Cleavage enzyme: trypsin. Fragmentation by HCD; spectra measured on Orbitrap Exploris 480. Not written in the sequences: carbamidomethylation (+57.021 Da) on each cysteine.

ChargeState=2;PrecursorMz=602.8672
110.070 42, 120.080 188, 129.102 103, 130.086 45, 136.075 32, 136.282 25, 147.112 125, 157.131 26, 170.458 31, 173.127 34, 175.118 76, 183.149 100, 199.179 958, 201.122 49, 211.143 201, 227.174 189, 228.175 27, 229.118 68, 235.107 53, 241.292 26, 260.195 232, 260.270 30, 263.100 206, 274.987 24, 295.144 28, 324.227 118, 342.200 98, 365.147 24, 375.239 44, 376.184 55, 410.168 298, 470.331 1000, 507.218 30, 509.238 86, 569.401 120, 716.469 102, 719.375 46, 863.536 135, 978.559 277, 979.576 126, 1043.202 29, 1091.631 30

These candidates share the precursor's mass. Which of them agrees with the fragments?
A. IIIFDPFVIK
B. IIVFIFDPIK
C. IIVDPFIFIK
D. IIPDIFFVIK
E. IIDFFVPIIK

Choice E (IIDFFVPIIK).

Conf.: 99%
Marked peaks: 147.11: y1+; 260.20: y2+; 470.33: y4+; 569.40: y5+; 716.47: y6+; 863.54: y7+; 978.56: y8+; 227.17: b2+; 342.20: b3+; 129.10: y1-H2O+; 130.09: y1-NH3+; 199.18: a2+; 183.15: int PI-CO; 201.12: int ID-CO; 211.14: int PI; 229.12: int ID; 235.11: int DF-CO; 263.10: int DF; 295.14: int FF; 324.23: int PII; 376.18: int IDF; 410.17: int DFF; 509.24: int DFFV; 120.08: imm. F